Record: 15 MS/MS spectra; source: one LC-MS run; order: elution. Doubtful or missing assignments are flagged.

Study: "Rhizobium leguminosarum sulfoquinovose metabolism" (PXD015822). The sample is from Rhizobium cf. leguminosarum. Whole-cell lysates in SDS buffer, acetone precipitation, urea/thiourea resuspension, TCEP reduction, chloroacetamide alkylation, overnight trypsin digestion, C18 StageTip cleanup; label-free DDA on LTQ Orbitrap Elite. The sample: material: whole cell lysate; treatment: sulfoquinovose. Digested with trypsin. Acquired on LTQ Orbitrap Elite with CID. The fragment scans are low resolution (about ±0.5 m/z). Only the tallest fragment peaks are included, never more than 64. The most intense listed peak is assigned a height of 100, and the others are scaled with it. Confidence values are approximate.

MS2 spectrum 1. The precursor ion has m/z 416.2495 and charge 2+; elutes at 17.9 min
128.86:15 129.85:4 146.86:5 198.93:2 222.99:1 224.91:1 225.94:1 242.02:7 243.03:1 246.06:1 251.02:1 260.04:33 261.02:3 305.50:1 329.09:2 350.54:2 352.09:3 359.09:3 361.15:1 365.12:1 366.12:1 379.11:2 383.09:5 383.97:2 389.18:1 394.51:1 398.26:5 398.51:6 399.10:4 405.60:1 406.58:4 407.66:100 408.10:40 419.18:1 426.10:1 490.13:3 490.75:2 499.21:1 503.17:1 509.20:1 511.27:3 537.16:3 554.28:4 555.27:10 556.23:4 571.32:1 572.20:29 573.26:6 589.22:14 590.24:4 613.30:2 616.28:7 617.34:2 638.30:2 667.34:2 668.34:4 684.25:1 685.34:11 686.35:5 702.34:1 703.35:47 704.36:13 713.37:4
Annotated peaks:
242.02  y2-H2O
260.04  y2
352.09  y6 2+
408.10  prec-NH3 2+
554.28  b5-H2O
555.27  b5-NH3
556.23  b5-NH3 M+1
572.20  b5
573.26  b5 M+1
616.28  y5
617.34  y5 M+1
668.34  b6-NH3
685.34  b6
703.35  y6
704.36  y6 M+1
Hits:
#1 KSLNEIK	95%

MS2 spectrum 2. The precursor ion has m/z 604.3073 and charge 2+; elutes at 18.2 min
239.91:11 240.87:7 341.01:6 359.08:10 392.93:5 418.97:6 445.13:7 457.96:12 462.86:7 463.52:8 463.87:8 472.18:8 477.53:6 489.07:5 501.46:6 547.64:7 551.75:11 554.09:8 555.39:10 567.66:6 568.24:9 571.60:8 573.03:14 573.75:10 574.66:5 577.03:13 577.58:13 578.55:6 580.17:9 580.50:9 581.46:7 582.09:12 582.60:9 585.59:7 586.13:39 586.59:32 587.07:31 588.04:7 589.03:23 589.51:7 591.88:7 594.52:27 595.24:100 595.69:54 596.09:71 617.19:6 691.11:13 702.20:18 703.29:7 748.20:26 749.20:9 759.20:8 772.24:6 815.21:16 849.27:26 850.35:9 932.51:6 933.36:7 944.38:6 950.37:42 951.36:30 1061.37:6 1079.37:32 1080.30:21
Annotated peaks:
239.91  b2-H2O
341.01  b3-H2O
359.08  b3
418.97  y3
489.07  a5
586.13  b6-H2O
595.24  prec-H2O 2+
691.11  y6
748.20  y7
749.20  y7 M+1
772.24  b8-NH3
849.27  y8
850.35  y8 M+1
933.36  y9-NH3
950.37  y9
951.36  y9 M+1
1061.37  y10-H2O
1079.37  y10
1080.30  y10 M+1
Hits:
#1 KETTGSGQIMR	95%

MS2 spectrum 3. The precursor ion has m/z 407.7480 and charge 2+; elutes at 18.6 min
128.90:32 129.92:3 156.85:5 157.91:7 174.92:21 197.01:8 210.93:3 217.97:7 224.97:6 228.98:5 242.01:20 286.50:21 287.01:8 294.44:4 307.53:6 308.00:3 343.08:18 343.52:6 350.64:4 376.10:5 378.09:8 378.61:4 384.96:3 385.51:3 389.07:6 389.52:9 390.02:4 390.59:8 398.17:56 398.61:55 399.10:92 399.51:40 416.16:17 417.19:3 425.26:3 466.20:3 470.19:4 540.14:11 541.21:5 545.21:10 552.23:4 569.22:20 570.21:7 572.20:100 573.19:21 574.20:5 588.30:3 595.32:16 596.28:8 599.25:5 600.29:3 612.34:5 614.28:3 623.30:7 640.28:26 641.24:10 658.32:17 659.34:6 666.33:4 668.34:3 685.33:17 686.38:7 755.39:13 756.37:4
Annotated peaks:
128.90  a1
174.92  y1
242.01  a2
398.61  prec-H2O 2+
416.16  y4
417.19  y4 M+1
470.19  b4
545.21  y5
552.23  b5-NH3
569.22  b5
570.21  b5 M+1
623.30  b6-NH3
640.28  b6
658.32  y6
659.34  y6 M+1
Hits:
#1 RLEAVAR	95%

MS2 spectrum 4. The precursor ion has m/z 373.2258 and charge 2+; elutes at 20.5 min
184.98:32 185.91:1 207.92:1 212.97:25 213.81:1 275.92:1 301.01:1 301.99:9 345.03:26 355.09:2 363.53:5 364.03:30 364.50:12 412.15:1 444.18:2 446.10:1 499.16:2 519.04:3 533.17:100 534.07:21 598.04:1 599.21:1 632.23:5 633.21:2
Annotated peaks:
184.98  a2
212.97  b2
364.03  prec-H2O 2+
533.17  y5
534.07  y5 M+1
632.23  y6
633.21  y6 M+1
Hits:
#1 LVSAVEK	85%

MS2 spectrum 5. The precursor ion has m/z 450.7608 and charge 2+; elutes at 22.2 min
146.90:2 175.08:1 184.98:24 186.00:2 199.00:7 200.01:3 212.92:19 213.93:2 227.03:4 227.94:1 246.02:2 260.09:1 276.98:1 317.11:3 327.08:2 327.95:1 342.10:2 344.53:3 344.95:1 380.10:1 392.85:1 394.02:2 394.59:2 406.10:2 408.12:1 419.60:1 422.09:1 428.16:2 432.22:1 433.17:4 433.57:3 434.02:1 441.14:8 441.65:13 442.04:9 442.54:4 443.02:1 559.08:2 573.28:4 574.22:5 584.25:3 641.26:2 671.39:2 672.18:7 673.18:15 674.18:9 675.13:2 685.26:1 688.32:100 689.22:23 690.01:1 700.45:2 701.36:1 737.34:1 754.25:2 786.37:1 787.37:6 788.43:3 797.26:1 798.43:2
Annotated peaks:
146.90  y1
184.98  a2
212.92  b2
317.11  y3
344.53  y6 2+
441.65  prec-H2O 2+
574.22  y5
584.25  b5
688.32  y6
689.22  y6 M+1
754.25  b7
787.37  y7
788.43  y7 M+1
Hits:
#1 LVNQEGLK	85%

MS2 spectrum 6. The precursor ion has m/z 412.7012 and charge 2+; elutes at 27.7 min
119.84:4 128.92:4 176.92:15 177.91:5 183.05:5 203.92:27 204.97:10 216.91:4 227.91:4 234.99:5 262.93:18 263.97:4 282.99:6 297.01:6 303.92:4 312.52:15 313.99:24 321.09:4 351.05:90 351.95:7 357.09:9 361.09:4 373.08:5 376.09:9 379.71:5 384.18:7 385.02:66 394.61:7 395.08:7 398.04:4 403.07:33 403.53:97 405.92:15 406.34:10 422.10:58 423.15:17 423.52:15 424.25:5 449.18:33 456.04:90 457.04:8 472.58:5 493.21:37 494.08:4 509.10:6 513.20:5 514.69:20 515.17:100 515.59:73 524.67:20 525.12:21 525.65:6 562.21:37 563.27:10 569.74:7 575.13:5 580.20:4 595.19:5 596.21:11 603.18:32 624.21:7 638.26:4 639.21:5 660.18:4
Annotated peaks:
183.05  b2-H2O
203.92  y2
312.52  y6 2+
313.99  b3-H2O
351.05  y3
351.95  y3 M+1
385.02  b4-H2O
403.07  b4
403.53  prec-H2O 2+
422.10  y4
423.15  y4 M+1
493.21  y5
494.08  y5 M+1
603.18  b6-H2O
624.21  y6
660.18  b7-H2O
Hits:
#1 EAMAAFGK	90%

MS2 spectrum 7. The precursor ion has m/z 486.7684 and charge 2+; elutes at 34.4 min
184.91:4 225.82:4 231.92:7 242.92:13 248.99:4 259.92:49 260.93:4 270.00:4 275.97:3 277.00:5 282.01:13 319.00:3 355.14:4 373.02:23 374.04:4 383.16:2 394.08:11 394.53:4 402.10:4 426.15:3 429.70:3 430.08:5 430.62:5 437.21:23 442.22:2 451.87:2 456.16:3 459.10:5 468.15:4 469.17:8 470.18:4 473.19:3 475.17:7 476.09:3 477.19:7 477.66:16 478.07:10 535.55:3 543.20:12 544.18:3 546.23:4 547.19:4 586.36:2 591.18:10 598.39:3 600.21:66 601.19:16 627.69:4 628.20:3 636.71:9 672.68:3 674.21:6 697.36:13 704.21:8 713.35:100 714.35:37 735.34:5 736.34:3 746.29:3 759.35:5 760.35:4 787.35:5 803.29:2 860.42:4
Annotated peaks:
231.92  a2
242.92  b2-NH3
259.92  b2
275.97  y2
355.14  b3-H2O
373.02  b3
374.04  b3 M+1
402.10  a4
430.08  b4
437.21  y8 2+
459.10  a5
468.15  y4-H2O
477.66  prec-H2O 2+
543.20  y5
544.18  y5 M+1
600.21  y6
601.19  y6 M+1
697.36  b7
713.35  y7
714.35  y7 M+1
Hits:
#1 VC(+57.02)LGGPITR	80%

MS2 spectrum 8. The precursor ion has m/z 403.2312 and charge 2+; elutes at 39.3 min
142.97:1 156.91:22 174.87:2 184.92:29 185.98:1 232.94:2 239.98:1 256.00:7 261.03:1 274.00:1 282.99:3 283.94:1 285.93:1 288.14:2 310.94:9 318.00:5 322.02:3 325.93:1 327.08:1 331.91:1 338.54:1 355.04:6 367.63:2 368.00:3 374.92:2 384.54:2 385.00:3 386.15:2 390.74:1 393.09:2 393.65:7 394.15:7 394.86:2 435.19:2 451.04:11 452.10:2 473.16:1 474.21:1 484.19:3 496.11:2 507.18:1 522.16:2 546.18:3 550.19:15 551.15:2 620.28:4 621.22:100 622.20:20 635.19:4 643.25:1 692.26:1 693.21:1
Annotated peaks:
156.91  a2 or y1-H2O
174.87  y1
184.92  b2
256.00  b3
310.94  y5 2+
322.02  y2
355.04  b4
367.63  y6 2+
394.15  prec-H2O 2+
451.04  y3
452.10  y3 M+1
484.19  b5
550.19  y4
551.15  y4 M+1
621.22  y5
622.20  y5 M+1
Hits:
#1 AIAVEFR	95%

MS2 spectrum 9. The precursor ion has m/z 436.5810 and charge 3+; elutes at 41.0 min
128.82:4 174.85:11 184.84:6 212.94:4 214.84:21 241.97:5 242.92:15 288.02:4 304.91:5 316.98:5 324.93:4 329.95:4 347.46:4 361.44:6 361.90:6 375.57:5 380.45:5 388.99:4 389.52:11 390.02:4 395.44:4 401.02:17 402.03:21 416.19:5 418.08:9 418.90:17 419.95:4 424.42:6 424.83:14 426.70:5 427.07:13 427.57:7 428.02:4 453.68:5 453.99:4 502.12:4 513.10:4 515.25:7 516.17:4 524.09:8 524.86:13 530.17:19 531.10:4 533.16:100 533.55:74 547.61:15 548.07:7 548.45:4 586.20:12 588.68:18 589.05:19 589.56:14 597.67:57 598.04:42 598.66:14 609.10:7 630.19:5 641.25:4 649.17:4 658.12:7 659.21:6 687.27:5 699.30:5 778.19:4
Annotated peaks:
242.92  b2
416.19  y4
418.90  y8 2+
515.25  y5
533.16  y10 2+
586.20  y6
589.05  y11-H2O 2+
597.67  y11 2+
Hits:
#1 LENDHLAVVIGK	80%

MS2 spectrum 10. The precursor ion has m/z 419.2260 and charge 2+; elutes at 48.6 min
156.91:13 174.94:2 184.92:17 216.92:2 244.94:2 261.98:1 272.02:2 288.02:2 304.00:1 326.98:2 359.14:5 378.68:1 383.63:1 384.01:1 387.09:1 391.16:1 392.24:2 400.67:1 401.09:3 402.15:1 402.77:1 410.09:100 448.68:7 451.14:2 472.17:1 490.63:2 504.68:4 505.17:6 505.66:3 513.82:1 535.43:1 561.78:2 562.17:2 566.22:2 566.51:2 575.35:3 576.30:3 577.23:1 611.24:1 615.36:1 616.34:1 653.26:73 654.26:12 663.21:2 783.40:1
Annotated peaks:
156.91  y1-H2O or a2
174.94  y1
184.92  b2
288.02  y2
359.14  a4
410.09  prec-H2O 2+
566.22  y4
653.26  y5
654.26  y5 M+1
Hits:
#1 ALSDYLR	85%

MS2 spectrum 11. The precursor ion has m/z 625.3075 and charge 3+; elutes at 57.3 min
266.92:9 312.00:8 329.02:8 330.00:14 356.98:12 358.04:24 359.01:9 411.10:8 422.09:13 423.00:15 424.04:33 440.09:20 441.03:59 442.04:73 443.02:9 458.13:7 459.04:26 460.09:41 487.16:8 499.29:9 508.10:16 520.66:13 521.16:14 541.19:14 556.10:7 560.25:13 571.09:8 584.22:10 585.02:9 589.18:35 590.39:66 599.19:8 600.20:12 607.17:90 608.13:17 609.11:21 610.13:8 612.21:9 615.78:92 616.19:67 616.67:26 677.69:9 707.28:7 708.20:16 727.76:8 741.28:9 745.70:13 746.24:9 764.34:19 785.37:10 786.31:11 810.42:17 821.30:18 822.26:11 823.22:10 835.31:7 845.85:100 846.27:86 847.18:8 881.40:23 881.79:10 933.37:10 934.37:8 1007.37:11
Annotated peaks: -
Hits: no reliable match

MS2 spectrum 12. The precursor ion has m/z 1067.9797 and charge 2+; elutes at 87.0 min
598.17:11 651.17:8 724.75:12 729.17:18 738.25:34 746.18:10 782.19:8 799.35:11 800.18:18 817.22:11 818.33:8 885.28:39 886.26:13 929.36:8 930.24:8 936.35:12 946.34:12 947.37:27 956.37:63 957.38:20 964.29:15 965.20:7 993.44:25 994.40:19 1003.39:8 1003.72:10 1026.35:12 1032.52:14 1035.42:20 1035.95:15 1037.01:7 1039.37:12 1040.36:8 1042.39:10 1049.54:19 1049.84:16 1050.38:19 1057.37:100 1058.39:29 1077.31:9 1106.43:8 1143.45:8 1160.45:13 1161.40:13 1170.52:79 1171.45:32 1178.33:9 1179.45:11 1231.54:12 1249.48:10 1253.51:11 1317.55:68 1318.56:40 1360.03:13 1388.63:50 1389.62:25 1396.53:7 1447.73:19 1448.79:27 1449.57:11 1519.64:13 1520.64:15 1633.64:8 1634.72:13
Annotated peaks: -
Hits: no reliable match

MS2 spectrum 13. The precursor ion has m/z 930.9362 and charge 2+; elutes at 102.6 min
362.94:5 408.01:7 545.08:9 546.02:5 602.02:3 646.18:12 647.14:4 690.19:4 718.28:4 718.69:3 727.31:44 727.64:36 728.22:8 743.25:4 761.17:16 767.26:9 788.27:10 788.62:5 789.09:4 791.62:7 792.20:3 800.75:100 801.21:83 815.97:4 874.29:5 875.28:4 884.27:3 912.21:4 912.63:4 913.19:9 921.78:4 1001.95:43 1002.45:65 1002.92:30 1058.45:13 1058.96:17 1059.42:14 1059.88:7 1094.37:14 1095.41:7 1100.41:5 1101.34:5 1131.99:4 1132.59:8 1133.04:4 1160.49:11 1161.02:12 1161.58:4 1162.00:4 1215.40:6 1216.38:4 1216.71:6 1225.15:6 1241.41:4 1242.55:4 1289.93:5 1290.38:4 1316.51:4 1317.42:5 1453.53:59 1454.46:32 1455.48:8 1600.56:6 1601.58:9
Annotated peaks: -
Hits: not identified

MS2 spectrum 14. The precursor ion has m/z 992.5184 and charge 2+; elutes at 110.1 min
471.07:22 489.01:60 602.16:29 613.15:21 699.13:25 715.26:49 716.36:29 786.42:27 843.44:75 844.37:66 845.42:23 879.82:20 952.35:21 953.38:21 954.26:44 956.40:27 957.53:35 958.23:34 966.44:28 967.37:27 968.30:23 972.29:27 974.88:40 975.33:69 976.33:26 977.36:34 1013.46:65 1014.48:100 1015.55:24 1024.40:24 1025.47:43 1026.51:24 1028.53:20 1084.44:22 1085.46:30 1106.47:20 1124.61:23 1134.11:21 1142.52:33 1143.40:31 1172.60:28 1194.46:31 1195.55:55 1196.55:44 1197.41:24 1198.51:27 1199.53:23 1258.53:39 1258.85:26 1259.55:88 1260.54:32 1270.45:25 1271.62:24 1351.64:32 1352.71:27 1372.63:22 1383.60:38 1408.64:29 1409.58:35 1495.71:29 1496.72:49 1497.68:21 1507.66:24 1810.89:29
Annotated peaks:
489.01  y4
602.16  y5
715.26  y6
716.36  y6 M+1
958.23  y8
1025.47  b9
1026.51  b9 M+1
1142.52  y10
Hits:
#1 DLQEEEPALWGLLASRR as its M+1 isotope	15%
#2 (+42.01)-M(+15.99)TVHFIGAGPGAADLITVR	10%
#3 (+42.01)-MTVHFIGAGP(+15.99)GAADLITVR	10%

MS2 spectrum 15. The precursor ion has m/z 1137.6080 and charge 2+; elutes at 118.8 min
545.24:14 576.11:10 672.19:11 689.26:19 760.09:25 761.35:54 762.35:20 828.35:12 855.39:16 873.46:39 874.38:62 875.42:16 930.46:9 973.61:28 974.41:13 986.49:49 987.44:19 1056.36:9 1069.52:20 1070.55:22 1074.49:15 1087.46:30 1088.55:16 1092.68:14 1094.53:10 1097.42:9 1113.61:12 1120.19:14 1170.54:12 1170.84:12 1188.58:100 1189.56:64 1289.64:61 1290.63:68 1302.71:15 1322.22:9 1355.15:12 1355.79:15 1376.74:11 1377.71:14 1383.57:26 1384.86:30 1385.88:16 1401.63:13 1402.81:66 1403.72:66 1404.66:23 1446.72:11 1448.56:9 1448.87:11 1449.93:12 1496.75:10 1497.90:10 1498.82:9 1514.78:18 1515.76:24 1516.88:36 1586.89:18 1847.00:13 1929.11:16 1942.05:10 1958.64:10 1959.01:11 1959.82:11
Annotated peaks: -
Hits: none found